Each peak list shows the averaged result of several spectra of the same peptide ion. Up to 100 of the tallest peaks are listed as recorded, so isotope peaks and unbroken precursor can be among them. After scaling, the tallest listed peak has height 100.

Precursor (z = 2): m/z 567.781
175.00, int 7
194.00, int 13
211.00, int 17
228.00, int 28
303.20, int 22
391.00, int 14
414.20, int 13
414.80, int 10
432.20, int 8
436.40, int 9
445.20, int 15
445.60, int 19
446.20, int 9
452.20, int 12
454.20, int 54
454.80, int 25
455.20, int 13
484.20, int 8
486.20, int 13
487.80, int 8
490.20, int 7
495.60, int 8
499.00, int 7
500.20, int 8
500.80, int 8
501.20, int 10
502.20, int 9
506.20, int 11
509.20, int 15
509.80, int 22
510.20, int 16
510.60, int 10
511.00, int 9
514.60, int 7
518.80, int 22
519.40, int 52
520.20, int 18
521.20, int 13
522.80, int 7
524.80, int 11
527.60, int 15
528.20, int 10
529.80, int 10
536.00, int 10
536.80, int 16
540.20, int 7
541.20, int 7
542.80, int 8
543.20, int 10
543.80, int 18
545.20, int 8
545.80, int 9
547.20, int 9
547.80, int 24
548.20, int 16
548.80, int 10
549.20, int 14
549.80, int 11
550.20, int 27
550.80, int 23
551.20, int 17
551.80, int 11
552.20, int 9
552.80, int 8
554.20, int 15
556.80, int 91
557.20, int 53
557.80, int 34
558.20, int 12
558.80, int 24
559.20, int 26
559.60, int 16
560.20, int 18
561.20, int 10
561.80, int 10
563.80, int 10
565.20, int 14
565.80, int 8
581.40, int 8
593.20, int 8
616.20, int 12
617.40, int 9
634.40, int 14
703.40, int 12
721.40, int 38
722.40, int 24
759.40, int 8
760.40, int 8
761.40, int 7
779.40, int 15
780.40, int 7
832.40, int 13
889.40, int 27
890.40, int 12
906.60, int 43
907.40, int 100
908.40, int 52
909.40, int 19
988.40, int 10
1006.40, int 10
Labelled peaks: 303.20 [y_2 +RK]; 432.20 [y_3 +E]; 519.40 [y_4 +S]; 634.40 [y_5 +D]; 721.40 [y_6 +S]; 907.40 [y_7 +W]; 454.20 [y_7++]; 228.00 [b_2 +VQ]; 414.20 [b_3 +W]; 501.20 [b_4 +S]; 616.20 [b_5 +D]; 832.40 [b_7 +SE]; 988.40 [b_8 +R]; 211.00 [b_2-NH3]; 484.20 [b_4-NH3]; 703.40 [b_6 or y_6-H2O]; 908.40 [y_7 isotope]
Peptide matches:
1. VQWSDSERK, very high
Theoretical neutral mass: 1133.5465 Da
Explained intensity: 27%
Bond coverage: 7 of 8
Stretches of unproven order: V1-Q2

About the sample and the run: organism=Danio rerio. The data were collected using CID fragmentation. Fragment masses are of low resolution, good to about 0.5 m/z.